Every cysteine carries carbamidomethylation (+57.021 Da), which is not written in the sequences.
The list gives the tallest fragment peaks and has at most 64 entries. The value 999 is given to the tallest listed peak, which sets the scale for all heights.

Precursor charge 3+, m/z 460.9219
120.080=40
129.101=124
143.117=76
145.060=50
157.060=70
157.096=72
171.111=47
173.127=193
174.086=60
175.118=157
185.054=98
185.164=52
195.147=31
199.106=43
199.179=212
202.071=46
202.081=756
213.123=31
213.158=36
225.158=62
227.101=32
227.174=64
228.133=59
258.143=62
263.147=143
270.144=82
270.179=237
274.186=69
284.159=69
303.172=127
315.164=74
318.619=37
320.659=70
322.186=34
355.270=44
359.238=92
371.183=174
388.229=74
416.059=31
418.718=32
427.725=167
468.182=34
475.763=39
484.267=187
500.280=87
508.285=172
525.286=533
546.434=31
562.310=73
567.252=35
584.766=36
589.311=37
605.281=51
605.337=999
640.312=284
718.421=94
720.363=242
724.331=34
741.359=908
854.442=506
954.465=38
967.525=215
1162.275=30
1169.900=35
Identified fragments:
* 175.118 = y1
* 274.186 = y2
* 388.229 = y3
* 525.286 = y4
* 263.147 = y4++
* 640.312 = y5
* 320.659 = y5++
* 741.359 = y6
* 371.183 = y6++
* 854.442 = y7
* 427.725 = y7++
* 967.525 = y8
* 484.267 = y8++
* 562.310 = y10++
* 145.060 = b2
* 258.143 = b3
* 315.164 = b4
* 724.331 = y6-NH3
* 418.718 = y7-H2O++
* 129.101 = internal GV-CO
* 143.117 = internal GL-CO
* 157.096 = internal GV
* 171.111 = internal GL
* 185.164 = internal VL-CO
* 199.179 = internal LI-CO
* 213.158 = internal VL
* 227.174 = internal LI
* 228.133 = internal GLG
* 270.179 = internal LGV
* 468.182 = internal TDHN
Putative peptide: SGLGVLITDHNVR - 99%
PTMs: none | Share of listed intensity explained: 55% | Bond coverage: 11 of 12 | Cleavage: one end was not made by the enzyme

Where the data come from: For digestion, trypsin was used. Fragment spectra were generated by HCD and measured on Orbitrap Fusion Lumos.